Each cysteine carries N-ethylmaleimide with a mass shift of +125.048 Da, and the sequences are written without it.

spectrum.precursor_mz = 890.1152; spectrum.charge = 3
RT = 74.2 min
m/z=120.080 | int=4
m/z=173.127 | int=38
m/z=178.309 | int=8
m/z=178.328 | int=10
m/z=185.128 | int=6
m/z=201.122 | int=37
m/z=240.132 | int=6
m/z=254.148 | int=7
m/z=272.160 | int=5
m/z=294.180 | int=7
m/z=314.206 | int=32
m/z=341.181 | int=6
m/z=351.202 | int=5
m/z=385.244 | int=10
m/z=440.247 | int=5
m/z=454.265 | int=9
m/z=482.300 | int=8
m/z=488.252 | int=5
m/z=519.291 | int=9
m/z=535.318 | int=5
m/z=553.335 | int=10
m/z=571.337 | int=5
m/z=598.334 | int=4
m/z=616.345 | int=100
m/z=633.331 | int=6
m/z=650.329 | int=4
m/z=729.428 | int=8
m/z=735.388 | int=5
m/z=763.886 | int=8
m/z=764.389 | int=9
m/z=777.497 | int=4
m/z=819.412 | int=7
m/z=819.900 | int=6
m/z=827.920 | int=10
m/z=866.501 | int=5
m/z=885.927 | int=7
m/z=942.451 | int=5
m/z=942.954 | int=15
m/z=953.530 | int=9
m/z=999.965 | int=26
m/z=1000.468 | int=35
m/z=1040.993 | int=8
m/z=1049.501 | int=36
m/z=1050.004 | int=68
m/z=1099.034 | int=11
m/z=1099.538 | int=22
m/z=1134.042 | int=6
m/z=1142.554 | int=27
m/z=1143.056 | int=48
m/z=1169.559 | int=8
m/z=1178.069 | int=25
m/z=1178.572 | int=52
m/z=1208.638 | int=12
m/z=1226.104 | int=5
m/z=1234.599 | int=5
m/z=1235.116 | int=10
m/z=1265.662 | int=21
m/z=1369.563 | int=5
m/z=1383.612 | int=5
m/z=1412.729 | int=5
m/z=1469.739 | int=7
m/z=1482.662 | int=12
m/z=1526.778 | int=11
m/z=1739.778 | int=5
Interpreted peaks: 294.180 y2+ +FK, 519.291 y4+ +PQ, 616.345 y5+ +P, 729.428 y6+ +L, 953.530 y8+ +SH, 1208.638 y11+ +PSA, 1265.662 y12+ +G, 633.331 y12++, 1412.729 y13+ +F, 1469.739 y14+ +G, 735.388 y14++, 1526.778 y15+ +G, 763.886 y15++, 827.920 y16++ +Q, 942.451 y18++ +ND, 999.965 y19++ +D, 1049.501 y20++ +V, 1099.034 y21++ +V, 1178.069 y23++ +AS, 1234.599 y24++ +I, 201.122 b2+ +SL, 314.206 b3+ +I, 385.244 b4+ +A, 571.337 b6+ +SV, 1142.554 b11+, 819.412 y16-NH3++, 1040.993 y20-NH3++, 1134.042 y22-NH3++, 1169.559 y23-NH3++, 1226.104 y24-NH3++, 454.265 b5-H2O+, 553.335 b6-H2O+, 173.127 a2+, 185.128 internal IA, 254.148 internal IAS-H2O, 272.160 internal IAS, 120.080 imm. F, 764.389 y15++ iso1, 1000.468 y19++ iso1, 1050.004 y20++ iso1, 1099.538 y21++ iso1, 1178.572 y23++ iso1
Possible identities:
* SLIASVVDNDQGGFGPSASHLPPQFK, 0.99
Mods: none
Calculated monoisotopic mass: 2667.3293 Da
Precursor error: -2.1 ppm
Explained intensity: 80%
Cleavages seen: 18 of 25
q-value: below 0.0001
Precursor neutral mass: 2667.324 Da
Residues whose order the peaks leave open: S1-L2, N9-D10, P16-A18, S19-H20, P23-Q24, F25-K26

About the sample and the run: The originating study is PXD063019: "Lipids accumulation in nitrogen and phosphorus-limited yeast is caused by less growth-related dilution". Species listed for the study: Yarrowia lipolytica and Rhodotorula toruloides. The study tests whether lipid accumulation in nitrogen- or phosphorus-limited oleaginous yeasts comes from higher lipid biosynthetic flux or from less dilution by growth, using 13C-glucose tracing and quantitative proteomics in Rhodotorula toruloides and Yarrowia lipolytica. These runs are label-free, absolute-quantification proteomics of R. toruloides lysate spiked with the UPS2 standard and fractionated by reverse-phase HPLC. The sample: strain: IFO0880; material: cells; method: label-free data-dependent acquisition, Orbitrap Fusion Lumos. Digestion was done with trypsin. Fragmentation method: HCD.